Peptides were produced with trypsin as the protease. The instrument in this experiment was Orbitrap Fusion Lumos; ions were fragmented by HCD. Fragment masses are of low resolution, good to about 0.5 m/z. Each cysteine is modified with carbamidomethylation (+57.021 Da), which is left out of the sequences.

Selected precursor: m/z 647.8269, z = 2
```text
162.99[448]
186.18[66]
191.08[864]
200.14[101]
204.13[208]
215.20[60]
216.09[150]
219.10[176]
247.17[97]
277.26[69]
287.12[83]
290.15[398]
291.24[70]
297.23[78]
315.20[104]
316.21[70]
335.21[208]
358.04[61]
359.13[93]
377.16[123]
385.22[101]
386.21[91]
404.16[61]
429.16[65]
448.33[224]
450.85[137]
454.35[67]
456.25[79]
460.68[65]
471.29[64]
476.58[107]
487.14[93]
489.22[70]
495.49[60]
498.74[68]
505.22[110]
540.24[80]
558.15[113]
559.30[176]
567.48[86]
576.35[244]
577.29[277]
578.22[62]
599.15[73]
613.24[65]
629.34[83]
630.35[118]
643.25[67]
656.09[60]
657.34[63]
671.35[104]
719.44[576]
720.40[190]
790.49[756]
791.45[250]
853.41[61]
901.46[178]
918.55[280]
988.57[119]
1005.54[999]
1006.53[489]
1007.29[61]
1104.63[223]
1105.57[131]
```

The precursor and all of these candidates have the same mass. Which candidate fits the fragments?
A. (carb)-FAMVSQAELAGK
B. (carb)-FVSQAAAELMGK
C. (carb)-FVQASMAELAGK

B; (carb)-FVSQAAAELMGK. Matches (b and y ions) = 4 for A, 14 for B and 9 for C.

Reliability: 0.90
Peak identities: 1005.54 -> y(10), 191.08 -> b(1), 790.49 -> y(8), 719.44 -> y(7), 1006.53 -> y(10) 13C, 162.99 -> a(1), 290.15 -> b(2), 918.55 -> y(9), 577.29 -> y(5), 791.45 -> y(8) 13C, 576.35 -> b(5), 448.33 -> y(4), 1104.63 -> y(11), 335.21 -> y(3), 204.13 -> y(2), 720.40 -> y(7) 13C, 901.46 -> y(9)-NH3, 559.30 -> b(5)-NH3 or y(5)-H2O, 1105.57 -> y(11) 13C, 377.16 -> b(3), 988.57 -> y(10)-NH3, 630.35 -> b(6)-NH3 or y(6)-H2O, 505.22 -> b(4), 359.13 -> b(3)-H2O, 629.34 -> b(6)-H2O, 186.18 -> y(2)-H2O, 578.22 -> y(5) 13C